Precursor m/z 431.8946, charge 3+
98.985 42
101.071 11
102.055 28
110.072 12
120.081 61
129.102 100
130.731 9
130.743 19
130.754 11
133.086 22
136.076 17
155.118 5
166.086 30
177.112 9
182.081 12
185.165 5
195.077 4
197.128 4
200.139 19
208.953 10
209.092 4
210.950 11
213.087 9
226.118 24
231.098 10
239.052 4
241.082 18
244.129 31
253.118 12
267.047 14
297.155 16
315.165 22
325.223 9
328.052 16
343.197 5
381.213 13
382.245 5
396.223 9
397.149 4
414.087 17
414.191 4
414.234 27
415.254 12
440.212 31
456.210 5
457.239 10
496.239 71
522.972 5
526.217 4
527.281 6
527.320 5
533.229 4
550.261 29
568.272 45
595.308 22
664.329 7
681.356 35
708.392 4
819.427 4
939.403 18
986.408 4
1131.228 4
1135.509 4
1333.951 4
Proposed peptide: EEAKQLVDKAY (prob. 99%)
Formula: C57H92N14O20
Theoretical neutral mass: 1292.6612 Da
Mass error: +0.6 ppm
Species: Homo sapiens
Observed mass: 1292.662 Da
Order not shown by the fragments: E1-Q5
Assigned peaks:
ion	m/z
immonium Q	101.071
a1	102.055
immonium Y	136.076
y1	182.081
a2	231.098
b2-H2O	241.082
y2	253.118
int. DKA	315.165
int. VDK	343.197
y3	381.213
int. VDKA	414.234
b4-H2O	440.212
b8²⁺	457.239
y4	496.239
b5-H2O	568.272
y5	595.308
b6-H2O	681.356
y6	708.392
y7-NH3	819.427

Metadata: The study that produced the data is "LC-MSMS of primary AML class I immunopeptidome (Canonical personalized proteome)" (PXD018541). Sample source (organism): Homo sapiens. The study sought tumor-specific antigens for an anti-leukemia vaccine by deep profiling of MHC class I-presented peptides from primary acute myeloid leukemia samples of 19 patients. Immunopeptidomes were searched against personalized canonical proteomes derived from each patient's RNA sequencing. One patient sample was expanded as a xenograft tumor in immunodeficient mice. Experimental condition: material: leukemic blasts; clinical group: acute myeloid leukemia; extract: MHC class I peptides. No digest: the peptides were measured without adding a protease. Measurements were performed with Q Exactive HF as the instrument.